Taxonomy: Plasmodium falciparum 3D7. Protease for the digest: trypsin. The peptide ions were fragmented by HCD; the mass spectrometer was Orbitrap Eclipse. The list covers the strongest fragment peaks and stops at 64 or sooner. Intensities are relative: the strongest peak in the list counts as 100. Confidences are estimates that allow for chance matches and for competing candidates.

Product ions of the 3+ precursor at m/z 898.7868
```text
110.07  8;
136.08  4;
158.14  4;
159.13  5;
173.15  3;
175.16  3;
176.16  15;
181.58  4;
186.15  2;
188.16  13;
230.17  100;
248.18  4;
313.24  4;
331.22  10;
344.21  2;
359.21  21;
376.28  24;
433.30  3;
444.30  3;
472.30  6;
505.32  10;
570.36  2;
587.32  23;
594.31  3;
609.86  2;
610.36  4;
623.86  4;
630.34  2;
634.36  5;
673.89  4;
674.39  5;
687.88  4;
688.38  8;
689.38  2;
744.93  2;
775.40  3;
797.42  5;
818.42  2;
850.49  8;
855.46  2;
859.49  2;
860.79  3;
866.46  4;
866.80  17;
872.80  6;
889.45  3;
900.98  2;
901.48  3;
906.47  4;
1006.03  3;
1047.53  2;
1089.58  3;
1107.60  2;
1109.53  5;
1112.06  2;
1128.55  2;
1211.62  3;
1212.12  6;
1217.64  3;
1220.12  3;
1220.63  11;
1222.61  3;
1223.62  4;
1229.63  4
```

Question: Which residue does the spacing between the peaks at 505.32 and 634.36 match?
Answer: For a gap of 129.04, the match is glutamate (E), with residue mass 129.04.

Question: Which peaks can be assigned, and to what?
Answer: 136.08 is Imm-Y; 230.17 is cleaved tag; 331.22 is a1; 359.21 is b1; 376.28 is y1; 444.30 is a2; 472.30 is b2; 505.32 is y2; 587.32 is b3; 623.86 is b7++; 634.36 is y3; 687.88 is b8++; 775.40 is b5; 797.42 is y4; 889.45 is b6; 1109.53 is y7-H3PO4; 1222.61 is y8-H3PO4; 1223.62 is y8-H3PO4 isotope

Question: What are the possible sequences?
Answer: [+229.1629]-ELDTSNK[+229.1629]QIS[+79.9663]NEYEEK[+229.1629], 99%